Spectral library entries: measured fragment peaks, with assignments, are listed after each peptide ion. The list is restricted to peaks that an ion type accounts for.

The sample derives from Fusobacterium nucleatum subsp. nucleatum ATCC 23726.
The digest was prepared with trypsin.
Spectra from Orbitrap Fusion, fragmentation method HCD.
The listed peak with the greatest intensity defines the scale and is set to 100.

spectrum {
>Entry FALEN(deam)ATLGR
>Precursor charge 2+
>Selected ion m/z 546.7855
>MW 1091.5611
ProductMz,rel. int. [%],ion
120.081,100,immonium F
175.119,21,y1
191.118,36,a2
219.113,44,b2
332.198,17,b3
517.311,46,y5
632.338,41,y6
761.382,30,y7
}
P(correct): 0.99